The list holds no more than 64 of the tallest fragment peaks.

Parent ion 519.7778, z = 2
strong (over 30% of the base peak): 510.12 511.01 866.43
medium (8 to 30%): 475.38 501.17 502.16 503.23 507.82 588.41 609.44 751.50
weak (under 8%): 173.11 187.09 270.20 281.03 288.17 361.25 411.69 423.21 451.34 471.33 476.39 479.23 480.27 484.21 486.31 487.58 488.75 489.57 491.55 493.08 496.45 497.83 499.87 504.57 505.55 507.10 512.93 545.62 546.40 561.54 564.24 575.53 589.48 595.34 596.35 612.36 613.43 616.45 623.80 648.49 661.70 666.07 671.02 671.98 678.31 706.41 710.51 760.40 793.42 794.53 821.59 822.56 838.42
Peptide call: ATDYLNTLK
Estimated probability: 0.99
Runners-up: none
Modifications: none
Elemental formula: C46H75N11O16
Theoretical neutral mass: 1037.5393 Da
Intensity explained: 48%
Bonds covered: 5 of 8
Neutral mass: 1037.541 Da
Order taken from the database: A1-T2, T7-K9
Labelled peaks: 173.11 (b2); 270.20 (b3-H2O); 288.17 (b3); 361.25 (y3); 451.34 (b4); 475.38 (y4); 476.39 (y4+i); 511.01 (p-H2O^2); 564.24 (b5); 588.41 (y5); 589.48 (y5+i); 678.31 (b6); 751.50 (y6); 866.43 (y7)

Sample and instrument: The study covers Bathymodiolus thermophilus and Bathymodiolus azoricus. The digest was prepared with trypsin. The fragment scans are low resolution (about ±0.5 m/z).